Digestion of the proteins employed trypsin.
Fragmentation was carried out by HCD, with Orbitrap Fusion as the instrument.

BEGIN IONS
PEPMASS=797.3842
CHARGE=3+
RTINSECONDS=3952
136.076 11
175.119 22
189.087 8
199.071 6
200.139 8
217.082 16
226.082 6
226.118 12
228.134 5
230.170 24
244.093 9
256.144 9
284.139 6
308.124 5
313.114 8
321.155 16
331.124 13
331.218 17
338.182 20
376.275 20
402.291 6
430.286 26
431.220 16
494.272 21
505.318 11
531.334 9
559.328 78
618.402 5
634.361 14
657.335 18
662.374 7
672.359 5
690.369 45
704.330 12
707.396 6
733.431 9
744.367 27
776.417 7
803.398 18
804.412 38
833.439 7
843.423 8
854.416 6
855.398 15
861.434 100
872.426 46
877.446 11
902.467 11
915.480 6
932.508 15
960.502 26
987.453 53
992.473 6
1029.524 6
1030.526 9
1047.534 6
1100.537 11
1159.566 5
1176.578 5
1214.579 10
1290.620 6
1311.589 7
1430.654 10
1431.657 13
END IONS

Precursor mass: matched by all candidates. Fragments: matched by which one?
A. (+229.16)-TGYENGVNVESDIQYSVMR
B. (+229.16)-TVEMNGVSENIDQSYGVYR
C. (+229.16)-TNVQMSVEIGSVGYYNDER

Best fit: B

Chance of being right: 99%
Annotation: 175.119 -> y1+ | 338.182 -> y2+ | 494.272 -> y4+ | 657.335 -> y5+ | 744.367 -> y6+ | 872.426 -> y7+ | 987.453 -> y8+ | 1100.537 -> y9+ | 1214.579 -> y10+ | 1430.654 -> y12+ | 331.218 -> b1+ | 430.286 -> b2+ | 559.328 -> b3+ | 690.369 -> b4+ | 804.412 -> b5+ | 861.434 -> b6+ | 960.502 -> b7+ | 1047.534 -> b8+ | 1176.578 -> b9+ | 1290.620 -> b10+ | 321.155 -> y2-NH3+ | 854.416 -> y7-H2O+ | 855.398 -> y7-NH3+ | 672.359 -> b4-H2O+ | 843.423 -> b6-H2O+ | 1029.524 -> b8-H2O+ | 402.291 -> a2+ | 531.334 -> a3+ | 662.374 -> a4+ | 776.417 -> a5+ | 833.439 -> a6+ | 932.508 -> a7+ | 189.087 -> int. SE-CO | 199.071 -> int. SE-H2O | 200.139 -> int. NI-CO | 217.082 -> int. SE | 226.082 -> int. EN-H2O | 228.134 -> int. NI | 244.093 -> int. EN | 308.124 -> int. SYG | 313.114 -> int. SEN-H2O | 331.124 -> int. SEN | 136.076 -> immonium Y | 230.170 -> cleaved tag | 1431.657 -> y12+ isotope
Another precursor seems to contribute: (+229.16)-ESEEVVQEQEEIVEEK(+229.16) (3+, m/z 797.75): 376.275 -> y1+ | 505.318 -> y2+ | 634.361 -> y3+ | 704.330 -> b4+ | 733.431 -> y4+ | 803.398 -> b5+ | 902.467 -> b6+ | 1030.526 -> b7+ | 1159.566 -> b8+